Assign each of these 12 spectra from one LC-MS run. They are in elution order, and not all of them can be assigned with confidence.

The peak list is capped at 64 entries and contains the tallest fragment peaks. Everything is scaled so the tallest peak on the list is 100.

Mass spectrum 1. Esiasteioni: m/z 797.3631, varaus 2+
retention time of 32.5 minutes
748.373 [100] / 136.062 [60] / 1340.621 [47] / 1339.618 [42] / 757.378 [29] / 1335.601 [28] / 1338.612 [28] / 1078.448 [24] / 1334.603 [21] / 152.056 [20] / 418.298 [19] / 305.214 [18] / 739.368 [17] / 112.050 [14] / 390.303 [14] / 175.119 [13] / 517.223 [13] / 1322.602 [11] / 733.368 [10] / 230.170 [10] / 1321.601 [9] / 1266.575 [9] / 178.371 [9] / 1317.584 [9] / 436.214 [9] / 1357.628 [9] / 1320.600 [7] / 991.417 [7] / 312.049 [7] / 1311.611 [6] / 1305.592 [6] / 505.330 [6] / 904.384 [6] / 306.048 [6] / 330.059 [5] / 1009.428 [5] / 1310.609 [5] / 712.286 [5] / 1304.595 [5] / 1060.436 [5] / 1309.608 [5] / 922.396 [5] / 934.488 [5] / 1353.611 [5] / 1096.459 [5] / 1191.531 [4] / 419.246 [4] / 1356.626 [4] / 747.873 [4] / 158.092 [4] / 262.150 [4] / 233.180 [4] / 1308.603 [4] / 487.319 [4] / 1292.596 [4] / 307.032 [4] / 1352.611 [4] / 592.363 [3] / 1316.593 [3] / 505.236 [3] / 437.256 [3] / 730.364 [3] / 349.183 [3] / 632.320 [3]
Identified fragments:
748.373  precursor-H3PO4^2
1078.448  y14-H3PO4
418.298  b1
305.214  tag ion
390.303  a1
175.119  y1
436.214  y4
991.417  y13-H3PO4
505.330  b2
904.384  y12-H3PO4
934.488  b9
158.092  y1-NH3
262.150  y2
487.319  b2-H2O
592.363  b3
505.236  y5-H3PO4
349.183  y3
Proposed sequence: [TMTpro]-LSSGGGGGGGS[Phospho]SSSR
Match probability: 90%
Calculated monoisotopic mass: 1592.7116 Da

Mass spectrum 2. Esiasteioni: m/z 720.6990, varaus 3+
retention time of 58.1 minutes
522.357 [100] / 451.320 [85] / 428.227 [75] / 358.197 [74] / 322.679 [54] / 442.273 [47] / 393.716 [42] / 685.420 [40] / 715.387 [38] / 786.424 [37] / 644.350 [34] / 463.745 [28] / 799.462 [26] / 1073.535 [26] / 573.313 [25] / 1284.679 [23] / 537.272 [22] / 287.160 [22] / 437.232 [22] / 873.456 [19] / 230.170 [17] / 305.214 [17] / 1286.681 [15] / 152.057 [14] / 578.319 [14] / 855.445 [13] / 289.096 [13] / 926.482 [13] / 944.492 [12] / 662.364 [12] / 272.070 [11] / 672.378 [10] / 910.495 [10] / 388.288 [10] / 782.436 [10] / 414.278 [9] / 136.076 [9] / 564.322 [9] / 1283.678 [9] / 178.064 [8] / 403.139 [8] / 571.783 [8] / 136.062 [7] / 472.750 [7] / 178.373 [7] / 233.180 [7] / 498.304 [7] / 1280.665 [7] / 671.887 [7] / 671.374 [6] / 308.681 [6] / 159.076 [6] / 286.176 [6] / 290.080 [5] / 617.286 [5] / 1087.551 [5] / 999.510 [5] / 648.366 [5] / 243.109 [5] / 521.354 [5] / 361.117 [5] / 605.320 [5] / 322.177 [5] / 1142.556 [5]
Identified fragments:
522.357  y2
451.320  y1
428.227  b6-H2O^2
358.197  b4^2
322.679  b3^2
442.273  b1
393.716  b5^2
685.420  y3
715.387  b4
786.424  b5
644.350  b3
463.745  b7-H2O^2
799.462  y4
1073.535  b8
573.313  b2
537.272  b8^2
287.160  b2^2
437.232  b6^2
873.456  b6
305.214  tag ion
855.445  b6-H2O
289.096  int(C[Carbamidomethyl]Q)
926.482  b7-H2O
944.492  b7
272.070  int(EC[Carbamidomethyl]-H2O)
910.495  y5-NH3
782.436  y4-NH3
414.278  a1
136.076  imm(Y)
403.139  int(C[Carbamidomethyl]QN)
472.750  b7^2
159.076  int(AS)
290.080  int(EC[Carbamidomethyl])
617.286  b9^2
1087.551  y6
243.109  int(QN)
361.117  int(AEC[Carbamidomethyl])
Proposed sequence: [TMTpro]-HMAAASAEC[Carbamidomethyl]QNYAK[TMTpro]
Match probability: 99%
Calculated monoisotopic mass: 2159.0749 Da

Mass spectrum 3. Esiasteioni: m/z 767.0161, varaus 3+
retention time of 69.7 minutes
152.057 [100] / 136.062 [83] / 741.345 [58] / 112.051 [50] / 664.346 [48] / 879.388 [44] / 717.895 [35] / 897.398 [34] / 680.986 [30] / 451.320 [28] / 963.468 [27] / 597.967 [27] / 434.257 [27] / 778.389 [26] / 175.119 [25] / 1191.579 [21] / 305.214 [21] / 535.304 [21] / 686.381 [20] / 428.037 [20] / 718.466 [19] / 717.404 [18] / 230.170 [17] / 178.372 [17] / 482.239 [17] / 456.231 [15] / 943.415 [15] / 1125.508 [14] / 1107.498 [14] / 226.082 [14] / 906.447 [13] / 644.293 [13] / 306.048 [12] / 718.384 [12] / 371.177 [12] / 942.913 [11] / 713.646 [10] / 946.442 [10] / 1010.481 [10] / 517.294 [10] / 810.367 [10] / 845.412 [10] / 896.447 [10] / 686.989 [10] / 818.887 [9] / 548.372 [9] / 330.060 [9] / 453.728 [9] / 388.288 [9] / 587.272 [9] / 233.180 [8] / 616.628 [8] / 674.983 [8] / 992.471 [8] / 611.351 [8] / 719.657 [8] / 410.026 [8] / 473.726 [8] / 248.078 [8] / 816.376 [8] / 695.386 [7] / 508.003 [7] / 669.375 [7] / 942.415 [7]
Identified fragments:
741.345  y7
664.346  b3
897.398  y9-H3PO4
963.468  b6
434.257  b1
778.389  b4
175.119  y1
1191.579  b8
305.214  tag ion
535.304  b2
456.231  y4
1125.508  y11-H3PO4
906.447  b5
644.293  y6
371.177  y7^2
946.442  b6-NH3
1010.481  y10-H3PO4
517.294  b2-H2O
810.367  y8-H3PO4
587.272  y5
Proposed sequence: [TMTpro]-ETENQGLDISS[Phospho]PGMSGHR
Match probability: 95%
Calculated monoisotopic mass: 2298.0272 Da

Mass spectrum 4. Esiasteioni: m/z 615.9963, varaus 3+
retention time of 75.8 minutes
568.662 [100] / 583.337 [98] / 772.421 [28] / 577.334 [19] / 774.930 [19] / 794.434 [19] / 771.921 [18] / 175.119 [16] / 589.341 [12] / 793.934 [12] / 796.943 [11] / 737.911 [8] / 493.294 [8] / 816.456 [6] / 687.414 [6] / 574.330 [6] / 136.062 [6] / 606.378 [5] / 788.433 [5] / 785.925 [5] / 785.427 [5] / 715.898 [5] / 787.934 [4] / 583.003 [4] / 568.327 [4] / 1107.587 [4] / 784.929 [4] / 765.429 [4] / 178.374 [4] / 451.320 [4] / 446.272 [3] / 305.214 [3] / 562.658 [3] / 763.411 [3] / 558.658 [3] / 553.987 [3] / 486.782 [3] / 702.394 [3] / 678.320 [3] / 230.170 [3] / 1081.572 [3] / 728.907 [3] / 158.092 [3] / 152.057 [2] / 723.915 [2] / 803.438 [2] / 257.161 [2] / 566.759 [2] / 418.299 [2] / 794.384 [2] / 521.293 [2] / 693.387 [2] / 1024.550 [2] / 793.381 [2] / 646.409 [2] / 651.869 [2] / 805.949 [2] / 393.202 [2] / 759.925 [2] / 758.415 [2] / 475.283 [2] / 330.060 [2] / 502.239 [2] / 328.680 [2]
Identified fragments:
583.337  precursor-H3PO4^3
175.119  y1
737.911  b11-H3PO4^2
493.294  b2
816.456  y7
687.414  y6
574.330  y5
606.378  b3
446.272  y4
305.214  tag ion
486.782  y8^2
702.394  b10-H3PO4^2
158.092  y1-NH3
257.161  y2-NH3
521.293  y9-H3PO4^2
651.869  b9-H3PO4^2
475.283  b2-H2O
Proposed sequence: [TMTpro]-STITS[Phospho]REIQTAVR
Match probability: 95%
Calculated monoisotopic mass: 1844.9682 Da

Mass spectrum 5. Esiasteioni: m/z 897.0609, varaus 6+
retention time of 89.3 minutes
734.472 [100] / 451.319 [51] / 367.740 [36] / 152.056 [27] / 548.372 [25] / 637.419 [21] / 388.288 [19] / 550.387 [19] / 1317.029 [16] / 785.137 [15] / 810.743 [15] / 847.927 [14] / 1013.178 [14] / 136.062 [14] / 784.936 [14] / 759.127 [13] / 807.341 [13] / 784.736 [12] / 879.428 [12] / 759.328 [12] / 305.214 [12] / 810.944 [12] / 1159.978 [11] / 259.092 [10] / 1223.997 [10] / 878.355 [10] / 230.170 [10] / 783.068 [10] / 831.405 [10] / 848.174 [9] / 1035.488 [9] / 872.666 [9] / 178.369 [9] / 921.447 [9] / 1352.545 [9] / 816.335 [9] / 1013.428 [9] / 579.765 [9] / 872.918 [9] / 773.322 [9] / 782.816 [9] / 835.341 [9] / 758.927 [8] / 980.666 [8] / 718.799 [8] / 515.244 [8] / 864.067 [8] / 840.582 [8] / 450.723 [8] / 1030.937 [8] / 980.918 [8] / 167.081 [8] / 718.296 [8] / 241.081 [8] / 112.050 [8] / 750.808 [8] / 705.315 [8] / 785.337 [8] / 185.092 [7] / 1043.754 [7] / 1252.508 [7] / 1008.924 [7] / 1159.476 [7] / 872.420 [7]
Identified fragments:
734.472  y4
451.319  y1
367.740  y4^2
637.419  y3
550.387  y2
1317.029  b19^2
305.214  tag ion
1159.978  b16^2+i
1223.997  b17^2
878.355  b19^3
1352.545  b20^2
816.335  b17^3
579.765  b7^2
773.322  b10^2
835.341  b18^3
515.244  b6^2
450.723  b5^2
1252.508  b18^2
1159.476  b16^2
Proposed sequence: [TMTpro]-AHEEEEEEEEENRDEEEGEATT[Phospho]EEDDK[TMTpro]EEAVAS[Phospho]APSVK[TMTpro]
Match probability: 40%
Other contenders: [TMTpro]-AHEEEEEEEEENRDEEEGEAT[Phospho]TEEDDK[TMTpro]EEAVAS[Phospho]APSVK[TMTpro] (confidence 35%); [TMTpro]-AHEEEEEEEEENRDEEEGEAT[Phospho]T[Phospho]EEDDK[TMTpro]EEAVASAPSVK[TMTpro] (confidence 15%)
The site of the modification is ambiguous.

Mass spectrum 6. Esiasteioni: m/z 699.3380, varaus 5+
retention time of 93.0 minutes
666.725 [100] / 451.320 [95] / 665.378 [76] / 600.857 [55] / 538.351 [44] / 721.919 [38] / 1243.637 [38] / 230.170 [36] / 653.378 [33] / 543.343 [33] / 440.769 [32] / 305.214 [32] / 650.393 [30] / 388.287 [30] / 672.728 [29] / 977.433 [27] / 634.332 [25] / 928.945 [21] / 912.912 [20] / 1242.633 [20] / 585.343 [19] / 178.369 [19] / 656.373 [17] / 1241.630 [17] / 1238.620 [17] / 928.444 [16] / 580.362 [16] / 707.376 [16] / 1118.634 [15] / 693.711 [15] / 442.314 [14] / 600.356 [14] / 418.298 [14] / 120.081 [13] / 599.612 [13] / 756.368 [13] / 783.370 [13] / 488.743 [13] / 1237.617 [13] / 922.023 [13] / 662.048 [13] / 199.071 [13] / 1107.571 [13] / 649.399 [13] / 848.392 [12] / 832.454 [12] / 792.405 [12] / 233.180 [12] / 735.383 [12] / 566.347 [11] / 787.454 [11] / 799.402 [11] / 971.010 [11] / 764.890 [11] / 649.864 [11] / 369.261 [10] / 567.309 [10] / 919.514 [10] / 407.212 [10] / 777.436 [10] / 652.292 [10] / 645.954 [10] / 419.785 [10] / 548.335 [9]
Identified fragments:
451.320  y1
665.378  y6^2
600.857  y5^2
538.351  y2
721.919  y7^2
653.378  y3
543.343  y4^2
305.214  tag ion
634.332  b5^2
585.343  b5-H3PO4^2
656.373  y6-H2O^2
120.081  imm(F)
792.405  int(EDK[TMTpro]D)
649.864  b6-H3PO4^2
369.261  b1^2
777.436  y8-H2O^2
419.785  b2^2
Proposed sequence: [TMTpro]-K[TMTpro]TS[Phospho]FDENDS[Phospho]EELEDK[TMTpro]DSK[TMTpro]
Match probability: 95%
Calculated monoisotopic mass: 3491.6740 Da

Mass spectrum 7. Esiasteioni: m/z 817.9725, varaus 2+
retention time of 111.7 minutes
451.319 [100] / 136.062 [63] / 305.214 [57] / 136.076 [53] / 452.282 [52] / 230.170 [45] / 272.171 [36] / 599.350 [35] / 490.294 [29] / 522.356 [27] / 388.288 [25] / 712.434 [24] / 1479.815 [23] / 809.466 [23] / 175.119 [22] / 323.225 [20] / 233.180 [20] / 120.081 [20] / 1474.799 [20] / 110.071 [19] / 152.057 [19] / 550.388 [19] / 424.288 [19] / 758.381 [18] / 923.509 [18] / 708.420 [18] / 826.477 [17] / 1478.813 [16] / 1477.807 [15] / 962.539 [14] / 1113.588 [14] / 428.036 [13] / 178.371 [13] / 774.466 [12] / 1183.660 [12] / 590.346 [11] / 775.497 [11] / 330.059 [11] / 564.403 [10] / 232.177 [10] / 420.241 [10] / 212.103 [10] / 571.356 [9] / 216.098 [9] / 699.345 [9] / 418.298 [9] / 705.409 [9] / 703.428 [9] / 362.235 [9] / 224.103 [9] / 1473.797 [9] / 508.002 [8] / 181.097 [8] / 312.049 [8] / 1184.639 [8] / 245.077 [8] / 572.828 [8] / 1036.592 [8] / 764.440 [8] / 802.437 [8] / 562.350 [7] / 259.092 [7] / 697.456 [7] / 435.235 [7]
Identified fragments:
451.319  y1
305.214  tag ion
452.282  b1
599.350  b2
522.356  y2
712.434  b3
809.466  y5
120.081  imm(F)
424.288  a1
923.509  y6
708.420  y4
826.477  b4
1113.588  b7
1183.660  y8
571.356  a2
1036.592  y7
Proposed sequence: [TMTpro]-FFLNTGEAK[TMTpro]
Match probability: 99%
Calculated monoisotopic mass: 1633.9325 Da

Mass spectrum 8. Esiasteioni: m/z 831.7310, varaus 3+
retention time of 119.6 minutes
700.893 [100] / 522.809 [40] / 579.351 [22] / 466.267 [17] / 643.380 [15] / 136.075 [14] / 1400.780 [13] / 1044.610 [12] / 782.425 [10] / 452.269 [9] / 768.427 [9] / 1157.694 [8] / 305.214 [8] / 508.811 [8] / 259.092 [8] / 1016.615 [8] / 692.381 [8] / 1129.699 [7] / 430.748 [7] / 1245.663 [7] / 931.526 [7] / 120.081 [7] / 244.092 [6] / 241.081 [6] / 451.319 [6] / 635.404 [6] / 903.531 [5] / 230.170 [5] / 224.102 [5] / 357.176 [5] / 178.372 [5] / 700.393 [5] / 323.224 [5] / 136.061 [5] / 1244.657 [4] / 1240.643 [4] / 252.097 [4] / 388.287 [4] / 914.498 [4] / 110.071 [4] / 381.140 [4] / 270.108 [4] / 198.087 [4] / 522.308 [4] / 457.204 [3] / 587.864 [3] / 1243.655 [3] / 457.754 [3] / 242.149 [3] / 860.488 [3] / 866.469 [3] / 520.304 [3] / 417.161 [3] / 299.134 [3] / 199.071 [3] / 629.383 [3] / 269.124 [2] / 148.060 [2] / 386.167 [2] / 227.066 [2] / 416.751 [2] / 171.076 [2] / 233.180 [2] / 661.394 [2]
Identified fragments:
700.893  b10^2
522.809  b7^2
579.351  b8^2
466.267  b6^2
643.380  b9^2
136.075  imm(Y)
1400.780  b10
1044.610  b7
782.425  b11^2
1157.694  b8
305.214  tag ion
259.092  y2-H2O
1016.615  a7
692.381  b10-NH3^2
1129.699  a8
430.748  b5^2
931.526  b6
244.092  int(QD)
903.531  a6
357.176  int(LQD)
914.498  b6-NH3
457.754  b6-NH3^2
242.149  int(LQ)
860.488  b5
866.469  b13-H3PO4^2
417.161  y4-H2O
148.060  y1
661.394  b3
Proposed sequence: [TMTpro]-RAEAQALLQDYVS[Phospho]TQSAEE
Match probability: 80%
Other contenders: [TMTpro]-RAEAQALLQDYVSTQS[Phospho]AEE (confidence 15%)
The site of the modification is ambiguous.

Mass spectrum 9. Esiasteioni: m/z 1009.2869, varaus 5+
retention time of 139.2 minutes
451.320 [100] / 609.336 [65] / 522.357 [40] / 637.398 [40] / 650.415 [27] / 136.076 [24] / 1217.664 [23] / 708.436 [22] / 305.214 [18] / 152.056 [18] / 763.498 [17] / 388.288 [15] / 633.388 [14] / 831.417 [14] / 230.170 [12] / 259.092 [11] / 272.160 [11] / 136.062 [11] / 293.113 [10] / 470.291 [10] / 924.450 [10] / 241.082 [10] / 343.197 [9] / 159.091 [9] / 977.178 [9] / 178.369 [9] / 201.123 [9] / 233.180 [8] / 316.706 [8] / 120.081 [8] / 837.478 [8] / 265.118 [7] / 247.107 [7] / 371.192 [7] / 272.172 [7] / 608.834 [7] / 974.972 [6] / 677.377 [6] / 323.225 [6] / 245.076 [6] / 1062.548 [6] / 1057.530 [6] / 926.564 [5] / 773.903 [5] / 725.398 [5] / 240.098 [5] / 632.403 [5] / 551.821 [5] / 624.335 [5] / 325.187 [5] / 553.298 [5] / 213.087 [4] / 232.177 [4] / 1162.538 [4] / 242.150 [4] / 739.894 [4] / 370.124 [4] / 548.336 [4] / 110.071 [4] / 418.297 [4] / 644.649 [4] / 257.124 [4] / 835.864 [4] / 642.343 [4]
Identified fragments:
451.320  y1
609.336  b5^2
522.357  y2
650.415  y3
136.076  imm(Y)
1217.664  b5
305.214  tag ion
763.498  y4
633.388  y3-NH3
831.417  b9-H3PO4^2
470.291  b3^2
924.450  b11-H3PO4^2
120.081  imm(F)
371.192  int(ELQ)
974.972  b12-H3PO4^2
677.377  int(DK[TMTpro]E)
245.076  int(ED)
926.564  y5
773.903  b8-H3PO4^2
632.403  y3-H2O
551.821  b4^2
213.087  int(DP)
1162.538  b15-H3PO4^2
242.150  int(LQ)
548.336  int(K[TMTpro]D)
257.124  int(QQ)
Proposed sequence: [TMTpro]-SK[TMTpro]DYDPYS[Phospho]DGETC[Carbamidomethyl]SQGSEDNFDK[TMTpro]ELQQYIQAK[TMTpro]
Match probability: 90%
Calculated monoisotopic mass: 5041.3959 Da

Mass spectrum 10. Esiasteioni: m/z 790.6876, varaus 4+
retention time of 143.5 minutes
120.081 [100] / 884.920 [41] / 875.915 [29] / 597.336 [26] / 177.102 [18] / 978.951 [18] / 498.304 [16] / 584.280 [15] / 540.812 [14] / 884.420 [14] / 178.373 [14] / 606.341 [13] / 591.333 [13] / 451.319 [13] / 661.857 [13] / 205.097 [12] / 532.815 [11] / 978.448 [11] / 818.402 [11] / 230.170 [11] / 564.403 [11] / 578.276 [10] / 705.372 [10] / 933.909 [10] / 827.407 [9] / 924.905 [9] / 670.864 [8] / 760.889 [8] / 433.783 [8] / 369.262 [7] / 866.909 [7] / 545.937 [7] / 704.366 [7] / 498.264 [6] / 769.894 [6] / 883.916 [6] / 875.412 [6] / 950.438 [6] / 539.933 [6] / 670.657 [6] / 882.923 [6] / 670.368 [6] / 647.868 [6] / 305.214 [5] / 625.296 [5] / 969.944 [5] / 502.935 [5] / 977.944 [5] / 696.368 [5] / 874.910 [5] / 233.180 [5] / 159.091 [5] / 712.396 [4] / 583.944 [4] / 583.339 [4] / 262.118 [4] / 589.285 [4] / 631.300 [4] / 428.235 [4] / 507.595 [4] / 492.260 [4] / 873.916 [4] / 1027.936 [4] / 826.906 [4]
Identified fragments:
120.081  imm(F)
591.333  b8^2
451.319  y1
564.403  y2
305.214  tag ion
712.396  b10^2
428.235  b5^2
Proposed sequence: [TMTpro]-LGEHNINVLEGNEQFIDAANIIK[TMTpro]
Match probability: 90%
Calculated monoisotopic mass: 3158.7221 Da

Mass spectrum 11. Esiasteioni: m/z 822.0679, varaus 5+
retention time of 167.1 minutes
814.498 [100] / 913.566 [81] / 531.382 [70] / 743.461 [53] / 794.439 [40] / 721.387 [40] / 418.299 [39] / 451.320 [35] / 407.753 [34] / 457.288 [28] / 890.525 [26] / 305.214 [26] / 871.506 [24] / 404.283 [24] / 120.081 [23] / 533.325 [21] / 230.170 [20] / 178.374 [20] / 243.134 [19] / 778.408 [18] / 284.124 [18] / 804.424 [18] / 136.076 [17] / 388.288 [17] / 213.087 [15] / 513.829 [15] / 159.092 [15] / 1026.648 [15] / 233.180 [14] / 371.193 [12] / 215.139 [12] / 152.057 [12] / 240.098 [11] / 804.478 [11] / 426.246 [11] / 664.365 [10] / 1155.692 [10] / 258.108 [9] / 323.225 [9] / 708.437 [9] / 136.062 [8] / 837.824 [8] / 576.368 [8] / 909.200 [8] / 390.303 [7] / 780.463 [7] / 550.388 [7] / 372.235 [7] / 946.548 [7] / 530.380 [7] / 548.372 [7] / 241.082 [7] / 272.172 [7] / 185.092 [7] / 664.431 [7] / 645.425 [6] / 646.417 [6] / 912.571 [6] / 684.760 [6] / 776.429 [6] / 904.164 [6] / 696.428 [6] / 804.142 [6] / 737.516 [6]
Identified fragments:
814.498  b5
913.566  b6
531.382  b2
743.461  b4
418.299  b1
451.320  y1
890.525  y5
305.214  tag ion
243.134  int(LE)
284.124  int(PDA)
213.087  int(PD)
1026.648  b7
371.193  int(LEQ)
215.139  int(LT)
240.098  int(EQ-H2O)
1155.692  b8
258.108  int(EQ)
390.303  a1
550.388  y2
185.092  int(PD-CO)
664.431  y3
646.417  y3-H2O
912.571  y8-H3PO4^2
904.164  y16^3
696.428  y7-H3PO4^2
Proposed sequence: [TMTpro]-LLPDAVLEQLTTASEADIK[TMTpro]K[TMTpro]S[Phospho]PENVK[TMTpro]
Match probability: 90%
Calculated monoisotopic mass: 4105.3070 Da

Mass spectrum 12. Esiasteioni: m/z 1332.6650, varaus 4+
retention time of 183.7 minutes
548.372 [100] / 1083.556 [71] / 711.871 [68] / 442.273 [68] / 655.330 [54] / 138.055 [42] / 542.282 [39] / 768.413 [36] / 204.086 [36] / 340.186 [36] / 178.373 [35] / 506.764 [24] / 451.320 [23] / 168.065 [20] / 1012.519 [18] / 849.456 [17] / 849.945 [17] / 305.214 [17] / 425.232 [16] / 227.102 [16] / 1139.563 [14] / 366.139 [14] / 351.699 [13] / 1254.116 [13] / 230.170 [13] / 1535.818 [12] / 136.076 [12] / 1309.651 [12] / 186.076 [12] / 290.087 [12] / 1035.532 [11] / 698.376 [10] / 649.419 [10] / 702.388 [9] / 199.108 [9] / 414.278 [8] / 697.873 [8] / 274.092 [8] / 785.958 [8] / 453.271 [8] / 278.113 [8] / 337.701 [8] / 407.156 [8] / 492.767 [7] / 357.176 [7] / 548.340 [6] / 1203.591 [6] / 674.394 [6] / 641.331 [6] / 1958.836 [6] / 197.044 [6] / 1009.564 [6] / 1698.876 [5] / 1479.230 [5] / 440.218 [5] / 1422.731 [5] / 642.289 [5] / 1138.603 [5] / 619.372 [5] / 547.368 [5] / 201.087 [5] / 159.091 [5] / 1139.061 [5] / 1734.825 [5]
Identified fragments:
548.372  y2
1083.556  b6
711.871  b9^2
442.273  b1
655.330  b8^2
542.282  b6^2
768.413  b10^2
340.186  int(PEL)
506.764  b5^2
451.320  y1
1012.519  b5
849.456  b4
849.945  b11^2
305.214  tag ion
425.232  b4^2
227.102  int(PE)
351.699  b3^2
1535.818  b10
136.076  imm(Y)
1309.651  b8
649.419  y3
702.388  b3
199.108  int(TP)
414.278  a1
785.958  y8^2
453.271  int(PELL)
278.113  int(YN)
407.156  int(YNE)
357.176  int(NEI)
674.394  a3
1009.564  y6
1698.876  b11
1479.230  y20-H2O^2
440.218  int(LYY)
1422.731  b9
642.289  int(PYFYA)
1138.603  y7
619.372  int(ADK[TMTpro])
201.087  int(AE)
1139.061  y14^2
Proposed sequence: [TMTpro]-HPYFYAPELLYYAEQYNEILTQC[Carbamidomethyl]C[Carbamidomethyl]AEADK[TMTpro]ESC[Carbamidomethyl]LTPK[TMTpro]
Match probability: 90%
Calculated monoisotopic mass: 5326.6123 Da

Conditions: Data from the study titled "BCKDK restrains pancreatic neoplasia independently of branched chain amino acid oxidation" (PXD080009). Sample organism: Mus musculus. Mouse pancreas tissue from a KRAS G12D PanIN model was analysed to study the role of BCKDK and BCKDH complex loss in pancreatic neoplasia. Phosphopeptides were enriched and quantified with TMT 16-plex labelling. Experimental condition: material: pancreas tissue; extract: phosphopeptide enrichment (Fe-NTA). Enzyme: trypsin. Instrument: Orbitrap Fusion Lumos, HCD.